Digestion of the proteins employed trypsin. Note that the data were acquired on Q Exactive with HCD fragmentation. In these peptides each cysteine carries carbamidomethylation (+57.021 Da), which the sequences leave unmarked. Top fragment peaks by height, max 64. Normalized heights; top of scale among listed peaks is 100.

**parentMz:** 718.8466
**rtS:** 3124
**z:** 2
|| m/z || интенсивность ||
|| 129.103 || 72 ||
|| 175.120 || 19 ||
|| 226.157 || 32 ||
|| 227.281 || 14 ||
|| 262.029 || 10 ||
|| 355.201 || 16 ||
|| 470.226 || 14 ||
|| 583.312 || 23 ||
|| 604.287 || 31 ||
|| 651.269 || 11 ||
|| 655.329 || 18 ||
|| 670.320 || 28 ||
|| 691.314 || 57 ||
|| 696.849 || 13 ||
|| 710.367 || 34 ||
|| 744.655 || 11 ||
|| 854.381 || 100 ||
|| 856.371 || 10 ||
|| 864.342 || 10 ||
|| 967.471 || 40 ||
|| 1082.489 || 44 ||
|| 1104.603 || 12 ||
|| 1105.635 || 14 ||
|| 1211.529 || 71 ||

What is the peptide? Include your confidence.
PKEDIYSGGGGGGSR
Estimated probability: 99%

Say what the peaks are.
175.120 y1, 604.287 y8, 691.314 y9, 854.381 y10, 967.471 y11, 1082.489 y12, 1211.529 y13, 670.320 y14^2+, 226.157 b2, 355.201 b3, 470.226 b4, 583.312 b5

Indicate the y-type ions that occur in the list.
y1, y8, y9, y10, y11, y12, y13 and y14.